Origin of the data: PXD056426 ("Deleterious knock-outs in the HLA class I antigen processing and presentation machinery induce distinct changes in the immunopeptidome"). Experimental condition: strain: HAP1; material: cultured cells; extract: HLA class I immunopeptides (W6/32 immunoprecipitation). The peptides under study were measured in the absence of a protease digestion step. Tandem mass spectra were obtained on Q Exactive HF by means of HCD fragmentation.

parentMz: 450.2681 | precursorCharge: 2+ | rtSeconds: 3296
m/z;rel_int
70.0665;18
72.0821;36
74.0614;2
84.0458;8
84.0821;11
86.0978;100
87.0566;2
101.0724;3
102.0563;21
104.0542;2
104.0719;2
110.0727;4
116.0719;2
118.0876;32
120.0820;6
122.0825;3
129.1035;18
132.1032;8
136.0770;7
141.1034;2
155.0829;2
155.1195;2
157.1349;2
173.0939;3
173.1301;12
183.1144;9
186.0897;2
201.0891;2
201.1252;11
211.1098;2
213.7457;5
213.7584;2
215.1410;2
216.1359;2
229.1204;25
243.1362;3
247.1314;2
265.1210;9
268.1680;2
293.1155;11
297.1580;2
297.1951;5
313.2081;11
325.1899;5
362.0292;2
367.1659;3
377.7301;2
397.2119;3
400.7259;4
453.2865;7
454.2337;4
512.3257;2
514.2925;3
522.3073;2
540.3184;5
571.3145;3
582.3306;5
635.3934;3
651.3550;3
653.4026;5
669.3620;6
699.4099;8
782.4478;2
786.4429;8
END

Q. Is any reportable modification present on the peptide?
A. Modifications to report: none.

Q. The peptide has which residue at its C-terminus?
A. Valine, symbol V.

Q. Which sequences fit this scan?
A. LSKGPGLEV
Posterior probability: 98%

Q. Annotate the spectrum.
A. 70.0665 imm(P), 72.0821 imm(V), 84.0458 imm(E-18), 84.0821 imm(K-17), 86.0978 imm(L/I), 102.0563 imm(E), 118.0876 y1, 155.0829 internal GP, 173.1301 a2, 183.1144 b2-18, 201.1252 b2, 215.1410 internal LE-28, 216.1359 internal SK, 229.1204 y2-18, 243.1362 internal LE, 247.1314 y2, 268.1680 internal PGL, 325.1899 internal GPGL, 397.2119 internal PGLE, 512.3257 a6, 514.2925 y5, 522.3073 b6-18, 540.3184 b6, 571.3145 y6, 635.3934 b7-18, 653.4026 b7, 699.4099 y7, 782.4478 b8, 786.4429 y8

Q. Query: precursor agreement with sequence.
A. Using the theoretical m/z of 450.2635, one obtains an error of +10.3 ppm.